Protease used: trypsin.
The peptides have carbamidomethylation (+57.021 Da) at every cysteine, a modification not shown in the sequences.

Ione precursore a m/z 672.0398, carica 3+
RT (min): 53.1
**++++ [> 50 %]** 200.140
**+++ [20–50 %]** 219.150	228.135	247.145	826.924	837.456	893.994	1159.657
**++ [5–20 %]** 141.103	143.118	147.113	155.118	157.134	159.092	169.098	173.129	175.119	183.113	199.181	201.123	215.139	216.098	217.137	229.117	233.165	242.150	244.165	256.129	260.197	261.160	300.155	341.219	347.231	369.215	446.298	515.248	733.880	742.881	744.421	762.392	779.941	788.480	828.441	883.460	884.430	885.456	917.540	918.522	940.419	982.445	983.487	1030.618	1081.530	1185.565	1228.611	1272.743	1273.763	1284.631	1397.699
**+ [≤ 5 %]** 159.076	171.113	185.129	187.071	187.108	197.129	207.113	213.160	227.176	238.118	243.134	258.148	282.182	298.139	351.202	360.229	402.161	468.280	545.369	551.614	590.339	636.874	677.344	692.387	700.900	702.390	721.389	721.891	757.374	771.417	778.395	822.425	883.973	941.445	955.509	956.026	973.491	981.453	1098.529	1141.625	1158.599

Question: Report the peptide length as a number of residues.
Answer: Peptide length = 18 residues.

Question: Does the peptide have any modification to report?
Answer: No.

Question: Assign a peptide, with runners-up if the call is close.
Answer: NLIDASQLELEDKVVSIK [high]

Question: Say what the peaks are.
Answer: {"y1": 147.113, "AS internal": 159.076, "VS-H2O internal": 169.098, "SI-CO internal": 173.129, "SI-H2O internal": 183.113, "DA internal": 187.071, "VS internal": 187.108, "LI-CO internal": 199.181, "a2": 200.140, "SI internal": 201.123, "y4-NH3^2": 215.139, "SQ internal": 216.098, "LI internal": 227.176, "b2": 228.135, "ID internal": 229.117, "QL internal": 242.150, "LE internal": 243.134, "y2": 260.197, "IDA internal": 300.155, "b3": 341.219, "y3": 347.231, "DASQ internal": 402.161, "y4": 446.298, "y5": 545.369, "y11^2": 636.874, "y12-NH3^2": 692.387, "y12^2": 700.900, "y13^2": 744.421, "y14-NH3^2": 771.417, "y14^2": 779.941, "y7": 788.480, "y15-H2O^2": 828.441, "y15^2": 837.456, "y16^2": 893.994, "y8": 917.540, "y9": 1030.618, "y10": 1159.657, "y11": 1272.743}
Apparently also in the isolation window: VFIPASLVSDTYEKDLSK (3+, m/z 671.36): b2 247.145, b3 360.229, y9 1098.529, y10 1185.565, y11 1284.631